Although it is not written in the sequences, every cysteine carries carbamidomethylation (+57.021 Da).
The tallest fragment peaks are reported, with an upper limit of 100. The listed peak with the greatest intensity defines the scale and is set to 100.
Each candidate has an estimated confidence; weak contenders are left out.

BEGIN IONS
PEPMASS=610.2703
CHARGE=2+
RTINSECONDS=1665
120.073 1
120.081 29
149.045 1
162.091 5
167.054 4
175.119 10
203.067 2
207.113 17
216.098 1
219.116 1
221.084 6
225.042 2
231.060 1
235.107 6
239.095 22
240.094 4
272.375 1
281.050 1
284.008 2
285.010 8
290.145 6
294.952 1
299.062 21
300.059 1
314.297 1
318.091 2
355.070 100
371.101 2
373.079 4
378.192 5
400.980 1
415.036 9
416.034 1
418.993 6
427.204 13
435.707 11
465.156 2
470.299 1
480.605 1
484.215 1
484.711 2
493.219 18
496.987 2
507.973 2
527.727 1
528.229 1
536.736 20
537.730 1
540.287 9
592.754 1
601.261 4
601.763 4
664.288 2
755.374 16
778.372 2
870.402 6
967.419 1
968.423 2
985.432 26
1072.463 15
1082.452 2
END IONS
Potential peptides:
1. FSN[Deamidated]DSQLHDR (confidence 0.99)
Calculated monoisotopic mass: 1218.5265 Da | Bond coverage: 8 of 9 | Source protein: E3 ubiquitin-protein ligase RNF115 (RNF115, Q9Y4L5) | Position in protein: 292-301 | Species: Homo sapiens | Order taken from the database: S5-Q6
Labelled peaks:
- 120.081: imm F
- 985.432: y8
- 536.736: y9²⁺
- 493.219: y8²⁺
- 207.113: a2
- 755.374: y6
- 1072.463: y9
- 427.204: y3
- 435.707: y7²⁺
- 175.119: y1
- 540.287: y4
- 870.402: y7
- 235.107: b2
- 290.145: y2
- 378.192: y6²⁺
- 601.763: precursor-H2O²⁺ 13C
- 601.261: precursor-H2O²⁺
- 484.711: y8-NH3²⁺
- 318.091: int. SN[Deamidated]D
- 465.156: b4
- 203.067: int. SN[Deamidated]
- 968.423: y8-H2O 13C
- 967.419: y8-H2O
- 528.229: y9-H2O²⁺ 13C
- 484.215: y8-H2O²⁺
- 527.727: y9-H2O²⁺
- 231.060: int. N[Deamidated]D
- 216.098: int. SQ

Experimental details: Sample: Homo sapiens. Proteolytic enzyme: trypsin. Fragmentation method: HCD.